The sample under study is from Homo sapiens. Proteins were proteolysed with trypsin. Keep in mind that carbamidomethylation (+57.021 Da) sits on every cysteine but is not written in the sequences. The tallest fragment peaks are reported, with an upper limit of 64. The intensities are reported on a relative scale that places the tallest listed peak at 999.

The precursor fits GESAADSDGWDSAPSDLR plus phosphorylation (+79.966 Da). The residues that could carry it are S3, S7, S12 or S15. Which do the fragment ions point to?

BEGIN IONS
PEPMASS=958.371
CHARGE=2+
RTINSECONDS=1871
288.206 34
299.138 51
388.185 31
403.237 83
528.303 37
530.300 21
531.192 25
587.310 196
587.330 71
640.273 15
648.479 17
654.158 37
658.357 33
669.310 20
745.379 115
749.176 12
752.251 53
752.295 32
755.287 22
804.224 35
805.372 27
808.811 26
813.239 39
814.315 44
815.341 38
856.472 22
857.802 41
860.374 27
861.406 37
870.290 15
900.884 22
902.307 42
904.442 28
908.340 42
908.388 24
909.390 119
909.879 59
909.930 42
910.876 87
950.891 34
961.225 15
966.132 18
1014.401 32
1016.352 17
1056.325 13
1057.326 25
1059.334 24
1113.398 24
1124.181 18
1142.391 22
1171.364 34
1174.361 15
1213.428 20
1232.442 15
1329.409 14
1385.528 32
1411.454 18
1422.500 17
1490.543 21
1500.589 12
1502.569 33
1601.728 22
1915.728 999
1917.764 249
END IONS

Agreement with y12 at 1385.528 and y13 at 1500.589 is found for S7 but not for S3. The signal assigned to y7 at 745.379, b8 at 813.239 and b11 at 1171.364 is compatible with S7 and not with S12. The assignment to S7 agrees with y5 at 587.310, y7 at 745.379 and b8 at 813.239, while the assignment to S15 does not. Site = S7; peptide = GESAADS(ph)DGWDSAPSDLR.

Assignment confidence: very high
Assignments: 288.206 -> y2, 403.237 -> y3, 587.310 -> y5, 658.357 -> y6, 745.379 -> y7, 813.239 -> b8, 909.390 -> precursor-H3PO4²⁺, 1056.325 -> b10, 1171.364 -> b11, 1329.409 -> b13, 1385.528 -> y12, 1500.589 -> y13